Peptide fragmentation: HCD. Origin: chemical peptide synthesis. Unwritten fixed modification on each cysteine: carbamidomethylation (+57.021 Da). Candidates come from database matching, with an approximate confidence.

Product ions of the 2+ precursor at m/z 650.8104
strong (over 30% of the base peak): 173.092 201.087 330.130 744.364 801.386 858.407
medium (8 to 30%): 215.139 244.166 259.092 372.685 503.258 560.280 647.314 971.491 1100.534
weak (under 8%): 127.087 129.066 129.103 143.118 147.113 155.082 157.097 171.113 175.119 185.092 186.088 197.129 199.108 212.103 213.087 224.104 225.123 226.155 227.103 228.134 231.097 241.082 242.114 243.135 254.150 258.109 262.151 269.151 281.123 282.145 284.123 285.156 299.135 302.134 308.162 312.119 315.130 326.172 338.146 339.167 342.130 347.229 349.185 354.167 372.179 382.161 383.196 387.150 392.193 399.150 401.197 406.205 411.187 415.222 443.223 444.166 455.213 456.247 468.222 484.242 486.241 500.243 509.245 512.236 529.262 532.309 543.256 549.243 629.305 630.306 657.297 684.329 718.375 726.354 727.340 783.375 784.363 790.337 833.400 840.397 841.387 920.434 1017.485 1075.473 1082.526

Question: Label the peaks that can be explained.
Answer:
858.41	y10
201.09	b2
744.36	y8
330.13	b3
173.09	a2
801.39	y9
560.28	y6
971.49	y11
503.26	y5
647.31	y7
372.69	y8 2+
215.14	EL-CO internal
259.09	EE internal
1100.53	y12
155.08	GP internal
171.11	LG internal
175.12	y1
543.26	y6-NH3
841.39	y10-NH3
225.12	EL-H2O internal
262.15	y2
241.08	EE-H2O internal
840.40	y10-H2O
243.14	EL internal
354.17	EEL-H2O internal
312.12	b3-H2O
401.20	y9 2+
727.34	y8-NH3
339.17	PSGP internal
784.36	y9-NH3
302.13	a3
143.12	LG-CO internal
349.19	y3
185.09	PS internal
726.35	y8-H2O
406.21	y4
157.10	PS-CO internal
242.11	GPS internal
1082.53	y12-H2O
299.14	GGPS internal
783.38	y9-H2O
372.18	EEL internal
127.09	GP-CO internal
228.13	LGG internal
224.10	GPS-H2O internal
392.19	y9-H2O 2+
212.10	GGP internal
629.31	y7-H2O
231.10	EE-CO internal

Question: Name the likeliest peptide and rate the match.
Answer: AEELGGPSGPGSSR - very strong

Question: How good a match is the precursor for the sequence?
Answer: The calculated m/z is 650.8100, so the error is +0.6 ppm.

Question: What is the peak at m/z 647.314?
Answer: That peak, m/z 647.314, is y7: the last 7 residues (SGPGSSR), charge 1+.